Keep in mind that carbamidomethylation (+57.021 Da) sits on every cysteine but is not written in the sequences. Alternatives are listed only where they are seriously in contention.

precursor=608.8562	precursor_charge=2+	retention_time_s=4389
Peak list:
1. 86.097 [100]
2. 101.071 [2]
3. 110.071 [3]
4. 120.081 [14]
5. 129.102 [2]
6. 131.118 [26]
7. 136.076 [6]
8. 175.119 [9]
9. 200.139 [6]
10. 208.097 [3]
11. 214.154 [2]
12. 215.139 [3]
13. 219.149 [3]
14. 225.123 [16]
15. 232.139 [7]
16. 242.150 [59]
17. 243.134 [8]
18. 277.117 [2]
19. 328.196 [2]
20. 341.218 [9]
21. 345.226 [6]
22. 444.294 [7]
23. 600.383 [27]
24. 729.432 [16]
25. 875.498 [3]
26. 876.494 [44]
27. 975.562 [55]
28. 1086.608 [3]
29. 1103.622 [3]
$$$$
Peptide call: IQVFQ[Deamidated]GVVIGR
ID confidence: 0.99
Modifications: deamidation on Q5
Molecular formula: C56H93N15O15
Mass error: +0.2 ppm
Matched intensity: 85%
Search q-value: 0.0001
Neutral mass: 1215.698 Da
Stretches of unproven order: G6-V7
Marked peaks:
ion	m/z
immonium L/I	86.097
immonium Q	101.071
immonium F	120.081
y1	175.119
a2	214.154
b2-NH3	225.123
y2	232.139
b2	242.150
int. FQ[Deamidated]	277.117
y3-NH3	328.196
b3	341.218
y3	345.226
y4	444.294
y6	600.383
y7	729.432
y8	876.494
y9	975.562
y10	1103.622

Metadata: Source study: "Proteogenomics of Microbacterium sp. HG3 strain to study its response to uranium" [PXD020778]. Biological source: Microbacterium sp. Recorded for this sample: strain: HG3. Digestion of the proteins employed trypsin. Source instrument: Q Exactive HF.